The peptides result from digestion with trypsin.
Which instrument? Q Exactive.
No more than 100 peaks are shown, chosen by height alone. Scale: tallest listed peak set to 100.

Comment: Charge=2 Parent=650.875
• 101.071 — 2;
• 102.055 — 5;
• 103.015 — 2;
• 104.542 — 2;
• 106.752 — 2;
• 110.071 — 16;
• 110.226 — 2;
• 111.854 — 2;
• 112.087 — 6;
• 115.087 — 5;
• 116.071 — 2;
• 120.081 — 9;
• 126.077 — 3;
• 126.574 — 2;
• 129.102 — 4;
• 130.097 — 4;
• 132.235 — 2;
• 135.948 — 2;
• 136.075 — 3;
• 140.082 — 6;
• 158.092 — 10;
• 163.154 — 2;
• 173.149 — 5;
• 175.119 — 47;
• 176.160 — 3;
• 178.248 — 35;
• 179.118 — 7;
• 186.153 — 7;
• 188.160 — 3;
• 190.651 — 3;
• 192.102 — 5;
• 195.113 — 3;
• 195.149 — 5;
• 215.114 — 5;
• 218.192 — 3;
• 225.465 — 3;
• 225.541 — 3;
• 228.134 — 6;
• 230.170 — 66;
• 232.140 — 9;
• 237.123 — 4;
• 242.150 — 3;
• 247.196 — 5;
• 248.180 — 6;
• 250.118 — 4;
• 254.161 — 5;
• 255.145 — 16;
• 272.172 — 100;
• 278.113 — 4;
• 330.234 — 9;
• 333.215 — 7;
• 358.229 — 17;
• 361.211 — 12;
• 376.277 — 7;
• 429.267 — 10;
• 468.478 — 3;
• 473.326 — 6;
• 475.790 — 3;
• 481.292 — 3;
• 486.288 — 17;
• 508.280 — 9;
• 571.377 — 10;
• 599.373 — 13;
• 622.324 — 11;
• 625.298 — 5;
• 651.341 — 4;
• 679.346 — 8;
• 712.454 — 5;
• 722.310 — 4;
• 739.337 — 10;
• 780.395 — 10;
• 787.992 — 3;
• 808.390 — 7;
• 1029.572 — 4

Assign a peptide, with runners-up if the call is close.
1. [+229.1629]-QAGLLTTDPR [99%]

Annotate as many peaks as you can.
272.172 (y2), 230.170 (tag ion), 175.119 (y1), 486.288 (b3), 358.229 (b1), 255.145 (y2-NH3), 599.373 (b4), 158.092 (y1-NH3), 571.377 (a4), 429.267 (b2), 330.234 (a1), 112.087 (imm R-NH3), 254.161 (y2-H2O), 712.454 (b5), 1029.572 (b8), 242.150 (AGL internal), 101.071 (imm Q)

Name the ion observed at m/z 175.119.
What appears at m/z 175.119 is y1, namely the last residue (R), charge 1+.

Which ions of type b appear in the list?
b1, b2, b3, b4, b5 and b8.

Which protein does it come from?
Small ribosomal subunit protein uS9m (MRPS9, P82933), residues 366 to 375.